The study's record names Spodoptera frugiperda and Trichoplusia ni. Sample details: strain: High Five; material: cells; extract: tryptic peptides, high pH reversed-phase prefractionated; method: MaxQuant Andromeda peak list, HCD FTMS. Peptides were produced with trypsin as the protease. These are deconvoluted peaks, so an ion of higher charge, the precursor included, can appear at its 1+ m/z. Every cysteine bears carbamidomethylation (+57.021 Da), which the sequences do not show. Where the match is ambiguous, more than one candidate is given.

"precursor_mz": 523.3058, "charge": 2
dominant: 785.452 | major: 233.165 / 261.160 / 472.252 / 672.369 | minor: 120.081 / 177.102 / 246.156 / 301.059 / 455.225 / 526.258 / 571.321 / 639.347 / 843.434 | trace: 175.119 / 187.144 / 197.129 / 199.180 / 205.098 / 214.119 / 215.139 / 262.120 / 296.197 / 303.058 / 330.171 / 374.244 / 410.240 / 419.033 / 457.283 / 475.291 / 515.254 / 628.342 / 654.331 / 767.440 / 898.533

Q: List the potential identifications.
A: FIITVPEAR
Match probability: 99%

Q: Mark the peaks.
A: 175.119 -> y1+ +R, 246.156 -> y2+ +A, 472.252 -> y4+ +PE, 571.321 -> y5+ +V, 672.369 -> y6+ +T, 785.452 -> y7+ +I, 898.533 -> y8+ +I, 261.160 -> b2+ +FI, 374.244 -> b3+ +I, 475.291 -> b4+ +T, 455.225 -> y4-NH3+, 767.440 -> y7-H2O+, 457.283 -> b4-H2O+, 233.165 -> a2+, 187.144 -> int. IT-CO, 197.129 -> int. VP, 215.139 -> int. IT, 120.081 -> immonium F

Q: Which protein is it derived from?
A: Calpain-7-like isoform X1 (LOC113498687, A0A7E5W1U8, Trichoplusia ni), residues 696 to 704.

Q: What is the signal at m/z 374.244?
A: For m/z 374.244, the assignment is b3+: the first 3 residues (FII), charge 1+.

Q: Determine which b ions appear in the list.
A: b2, b3 and b4.